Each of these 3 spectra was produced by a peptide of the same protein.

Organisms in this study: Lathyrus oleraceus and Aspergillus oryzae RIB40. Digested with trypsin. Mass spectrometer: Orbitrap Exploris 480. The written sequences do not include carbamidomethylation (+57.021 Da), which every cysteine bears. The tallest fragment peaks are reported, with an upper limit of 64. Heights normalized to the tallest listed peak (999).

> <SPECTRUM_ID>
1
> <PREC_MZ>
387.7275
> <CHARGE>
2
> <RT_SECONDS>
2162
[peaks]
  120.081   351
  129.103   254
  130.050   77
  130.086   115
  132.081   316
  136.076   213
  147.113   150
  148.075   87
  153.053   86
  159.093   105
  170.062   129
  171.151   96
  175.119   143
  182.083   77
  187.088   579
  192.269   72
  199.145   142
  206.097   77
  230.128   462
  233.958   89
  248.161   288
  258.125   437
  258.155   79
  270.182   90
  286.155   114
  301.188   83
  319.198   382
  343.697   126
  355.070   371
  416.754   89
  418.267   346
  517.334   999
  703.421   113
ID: AWVVATK (secure)
Ions assigned:
mz,ion
517.334,y5
230.128,a2
258.125,b2
319.198,y3
418.267,y4
248.161,y2
129.103,y1-H2O
147.113,y1
199.145,internal VV
343.697,y6-NH3 2+
130.086,y1-NH3
286.155,internal WV
703.421,y6
159.093,immonium W
171.151,internal VV-CO
270.182,internal VVA
301.188,y3-H2O

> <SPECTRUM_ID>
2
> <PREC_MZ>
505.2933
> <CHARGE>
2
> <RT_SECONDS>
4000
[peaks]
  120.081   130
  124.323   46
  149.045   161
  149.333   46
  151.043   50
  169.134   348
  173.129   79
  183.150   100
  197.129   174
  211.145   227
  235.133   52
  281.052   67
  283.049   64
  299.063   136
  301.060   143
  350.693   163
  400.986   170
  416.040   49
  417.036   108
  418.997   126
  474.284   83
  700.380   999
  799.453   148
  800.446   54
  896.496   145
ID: IPVPELWR (secure)
Ions assigned:
mz,ion
700.380,y5
169.134,internal PV-CO
211.145,b2
197.129,internal PV
350.693,y5 2+
799.453,y6
896.496,y7
183.150,a2
474.284,y3

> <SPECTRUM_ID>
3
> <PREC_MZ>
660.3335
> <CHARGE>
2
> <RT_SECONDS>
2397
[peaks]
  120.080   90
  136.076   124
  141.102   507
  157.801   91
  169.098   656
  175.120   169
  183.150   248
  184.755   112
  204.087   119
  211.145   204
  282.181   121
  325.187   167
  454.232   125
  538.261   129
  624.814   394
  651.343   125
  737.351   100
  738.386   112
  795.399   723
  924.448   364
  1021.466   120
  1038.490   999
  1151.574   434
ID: APLNEGSLYAER (secure)
Ions assigned:
mz,ion
1038.490,y9
795.399,y7
169.098,b2
141.102,a2
1151.574,y10
624.814,y11 2+
924.448,y8
183.150,internal PL-CO
211.145,internal PL
175.120,y1
325.187,internal PLN
538.261,y4
454.232,internal PLNE
651.343,y5
136.076,immonium Y
282.181,b3
1021.466,y9-NH3
738.386,y6

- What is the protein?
  Probable beta-galactosidase B (lacB, Q2U6P1, Aspergillus oryzae).

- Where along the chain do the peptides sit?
  IPVPELWR (66-73), AWVVATK (696-702), APLNEGSLYAER (852-863).

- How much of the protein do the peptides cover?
  Covered: 27 of 1022 residues = 3%.